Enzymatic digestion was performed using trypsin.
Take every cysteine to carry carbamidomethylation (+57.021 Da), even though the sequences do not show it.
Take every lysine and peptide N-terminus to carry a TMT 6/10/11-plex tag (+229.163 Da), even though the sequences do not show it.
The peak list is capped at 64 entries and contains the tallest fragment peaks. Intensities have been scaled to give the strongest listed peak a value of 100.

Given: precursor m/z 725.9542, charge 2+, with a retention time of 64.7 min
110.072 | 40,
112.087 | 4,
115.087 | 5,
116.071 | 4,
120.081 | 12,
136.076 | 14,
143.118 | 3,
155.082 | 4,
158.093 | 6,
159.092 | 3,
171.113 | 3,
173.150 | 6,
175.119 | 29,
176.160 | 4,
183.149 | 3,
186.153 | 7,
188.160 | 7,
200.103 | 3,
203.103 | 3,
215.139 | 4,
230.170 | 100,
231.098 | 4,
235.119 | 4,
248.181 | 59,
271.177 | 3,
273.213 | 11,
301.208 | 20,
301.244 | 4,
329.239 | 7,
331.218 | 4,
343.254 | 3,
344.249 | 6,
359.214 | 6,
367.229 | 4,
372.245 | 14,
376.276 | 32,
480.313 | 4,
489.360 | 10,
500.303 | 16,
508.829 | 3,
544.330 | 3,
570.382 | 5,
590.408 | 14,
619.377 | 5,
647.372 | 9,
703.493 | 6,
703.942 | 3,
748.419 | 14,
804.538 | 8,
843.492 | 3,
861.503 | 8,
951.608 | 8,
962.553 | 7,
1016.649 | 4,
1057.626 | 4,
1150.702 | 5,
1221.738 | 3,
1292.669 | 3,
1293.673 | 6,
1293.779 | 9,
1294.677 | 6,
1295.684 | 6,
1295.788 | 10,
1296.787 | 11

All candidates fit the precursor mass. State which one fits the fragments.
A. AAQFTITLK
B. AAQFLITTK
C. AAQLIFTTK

Best fit: A

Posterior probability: 0.99
Peak assignments: y1 at 376.276 | y2 at 489.360 | y3 at 590.408 | y4 at 703.493 | y5 at 804.538 | y6 at 951.608 | y8 at 1150.702 | b1 at 301.208 | b2 at 372.245 | b3 at 500.303 | b4 at 647.372 | b5 at 748.419 | b6 at 861.503 | b7 at 962.553 | b6-H2O at 843.492 | b8-H2O at 1057.626 | a1 at 273.213 | a2 at 344.249 | a4 at 619.377 | imm F at 120.081 | tag ion at 230.170